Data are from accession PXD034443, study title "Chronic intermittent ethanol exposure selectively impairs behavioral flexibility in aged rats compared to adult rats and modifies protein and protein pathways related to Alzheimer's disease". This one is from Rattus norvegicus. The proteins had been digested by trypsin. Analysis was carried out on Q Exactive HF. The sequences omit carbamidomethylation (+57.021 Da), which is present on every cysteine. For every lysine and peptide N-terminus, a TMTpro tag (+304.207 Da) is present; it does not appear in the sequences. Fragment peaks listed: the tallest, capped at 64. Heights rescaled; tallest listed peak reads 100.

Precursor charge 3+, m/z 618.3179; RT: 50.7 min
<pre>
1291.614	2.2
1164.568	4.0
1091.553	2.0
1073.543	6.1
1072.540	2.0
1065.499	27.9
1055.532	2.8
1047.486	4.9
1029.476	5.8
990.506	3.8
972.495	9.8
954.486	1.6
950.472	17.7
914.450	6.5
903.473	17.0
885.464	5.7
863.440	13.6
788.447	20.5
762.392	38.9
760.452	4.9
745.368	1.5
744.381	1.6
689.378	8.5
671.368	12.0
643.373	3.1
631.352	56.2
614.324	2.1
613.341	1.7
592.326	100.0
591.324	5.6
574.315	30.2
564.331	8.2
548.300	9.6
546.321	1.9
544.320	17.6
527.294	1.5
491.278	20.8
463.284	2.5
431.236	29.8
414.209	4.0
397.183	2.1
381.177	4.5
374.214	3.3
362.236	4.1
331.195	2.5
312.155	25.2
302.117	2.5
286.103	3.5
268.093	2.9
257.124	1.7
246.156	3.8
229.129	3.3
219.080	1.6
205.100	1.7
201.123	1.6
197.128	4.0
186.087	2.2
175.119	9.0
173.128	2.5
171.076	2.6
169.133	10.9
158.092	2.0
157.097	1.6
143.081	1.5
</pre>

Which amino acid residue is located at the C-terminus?
The residue is arginine (R).

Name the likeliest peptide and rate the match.
GETPVN(deam)STMSIGQAR
Chance of being right: 99%

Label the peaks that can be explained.
592.326 → b3
631.352 → y6
762.392 → y7
574.315 → b3-H2O
431.236 → y4
1065.499 → y10
312.155 → int(PVN(deam))
491.278 → b2
788.447 → b5
950.472 → y9
544.320 → y5
903.473 → b6
863.440 → y8
671.368 → b4-H2O
169.133 → int(PV-CO)
972.495 → b7-H2O
175.119 → y1
689.378 → b4
564.331 → a3
1073.543 → b8-H2O
885.464 → b6-H2O
760.452 → a5
1047.486 → y10-H2O
362.236 → b1
197.128 → int(PV)
1164.568 → y11
414.209 → y4-NH3
990.506 → b7
246.156 → y2
229.129 → y2-NH3
374.214 → y3
463.284 → a2
173.128 → int(SI-CO)
186.087 → int(GQ)
1291.614 → b10-H2O
614.324 → y6-NH3
158.092 → y1-NH3
1091.553 → b8
257.124 → int(GQA)
613.341 → y6-H2O
219.080 → int(MS)
744.381 → y7-H2O
201.123 → int(SI)
527.294 → y5-NH3
745.368 → y7-NH3